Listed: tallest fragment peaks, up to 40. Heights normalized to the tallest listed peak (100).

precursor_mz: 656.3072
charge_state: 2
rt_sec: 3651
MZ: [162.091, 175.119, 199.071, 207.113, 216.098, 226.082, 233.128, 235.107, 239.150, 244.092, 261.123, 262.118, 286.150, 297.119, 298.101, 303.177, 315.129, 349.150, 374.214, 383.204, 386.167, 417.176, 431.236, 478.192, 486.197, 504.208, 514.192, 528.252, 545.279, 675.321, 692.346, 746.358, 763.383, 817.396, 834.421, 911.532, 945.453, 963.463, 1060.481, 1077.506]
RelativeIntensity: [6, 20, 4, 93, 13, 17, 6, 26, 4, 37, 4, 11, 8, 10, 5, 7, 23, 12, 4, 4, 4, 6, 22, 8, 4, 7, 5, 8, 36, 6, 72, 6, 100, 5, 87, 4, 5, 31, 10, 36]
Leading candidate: SFNEAAFNGAQR (prob. 0.99)
PTMs: none
Elemental formula: C56H82N18O19
Precursor mass error: -0.4 ppm
Share of listed intensity explained: 92%
Taxon: Ruegeria pomeroyi
Measured neutral mass: 1310.600 Da
Ions assigned:
ion	m/z
y_1+	175.12
a_2+	207.11
internal-NE-CO	216.10
internal-NE-H2O	226.08
b_2+	235.11
internal-NE	244.09
internal-FN	262.12
y_2-NH3+	286.15
internal-NEA-H2O	297.12
y_2+	303.18
internal-NEA	315.13
b_3+	349.15
y_3+	374.21
internal-NEAA	386.17
y_4+	431.24
b_4+	478.19
y_5-NH3+	528.25
y_5+	545.28
y_6-NH3+	675.32
y_6+	692.35
y_7-NH3+	746.36
y_7+	763.38
y_8-NH3+	817.40
y_8+	834.42
y_9-H2O+	945.45
y_9+	963.46
y_10-NH3+	1060.48
y_10+	1077.51

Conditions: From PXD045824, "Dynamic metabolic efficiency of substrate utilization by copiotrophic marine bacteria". The study covers Alteromonas macleodii and Ruegeria pomeroyi DSS-3. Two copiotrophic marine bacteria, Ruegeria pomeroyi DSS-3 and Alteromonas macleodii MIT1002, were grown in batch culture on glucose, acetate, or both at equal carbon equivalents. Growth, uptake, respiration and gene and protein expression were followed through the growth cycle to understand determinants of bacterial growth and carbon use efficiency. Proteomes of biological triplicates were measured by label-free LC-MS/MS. Recorded for this sample: strain: DSS-3; material: cells; medium: glucose + acetate. For digestion, trypsin was used. For these measurements the instrument was Orbitrap Fusion.